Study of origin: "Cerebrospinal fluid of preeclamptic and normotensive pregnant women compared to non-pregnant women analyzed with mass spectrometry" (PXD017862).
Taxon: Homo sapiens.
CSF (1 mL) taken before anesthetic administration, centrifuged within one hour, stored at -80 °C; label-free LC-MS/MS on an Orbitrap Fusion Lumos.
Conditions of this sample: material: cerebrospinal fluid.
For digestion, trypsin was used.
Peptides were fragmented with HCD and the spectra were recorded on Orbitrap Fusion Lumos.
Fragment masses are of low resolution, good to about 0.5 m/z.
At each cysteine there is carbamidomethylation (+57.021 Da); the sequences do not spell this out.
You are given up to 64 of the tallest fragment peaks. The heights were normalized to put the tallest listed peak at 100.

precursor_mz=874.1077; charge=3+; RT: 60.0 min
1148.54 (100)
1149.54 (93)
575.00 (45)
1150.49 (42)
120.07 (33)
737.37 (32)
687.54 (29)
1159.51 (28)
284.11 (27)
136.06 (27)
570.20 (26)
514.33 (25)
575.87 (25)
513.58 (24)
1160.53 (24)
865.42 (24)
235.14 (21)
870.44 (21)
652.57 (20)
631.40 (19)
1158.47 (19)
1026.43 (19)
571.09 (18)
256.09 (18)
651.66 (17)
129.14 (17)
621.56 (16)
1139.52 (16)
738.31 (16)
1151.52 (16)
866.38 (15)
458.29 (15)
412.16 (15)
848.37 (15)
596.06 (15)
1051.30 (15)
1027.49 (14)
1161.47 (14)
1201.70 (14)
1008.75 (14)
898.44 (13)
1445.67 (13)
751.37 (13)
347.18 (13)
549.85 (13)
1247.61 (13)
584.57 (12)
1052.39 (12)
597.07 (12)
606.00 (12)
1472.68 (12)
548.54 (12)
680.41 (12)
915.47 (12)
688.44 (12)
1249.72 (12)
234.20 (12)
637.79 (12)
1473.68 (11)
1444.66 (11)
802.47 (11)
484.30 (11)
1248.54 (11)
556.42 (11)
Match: RKAFCSFQ[Deamidated]IYAVPWQGTMTLSK
Probability correct: 0.35
Alternative assignments: R[Deamidated]KAFCSFQIYAVPWQGTMTLSK [0.30]; none of these [0.35]
What each peak is, assuming the first: y2 234.20, y3 347.18, y6 680.41, y7 737.37, y8 865.42, y9 1051.30, y10 1148.54, y10^2+ 575.00, y11 1247.61, b8 1026.43, b9 1139.52, b9^2+ 570.20, b11^2+ 687.54, b12 1472.68, y8-17 848.37, a1 or y1-18 129.14, imm F 120.07, imm Y 136.06, y7 isotope 738.31, y8 isotope 866.38, b8 isotope 1027.49, y11 isotope 1248.54, b12 isotope 1473.68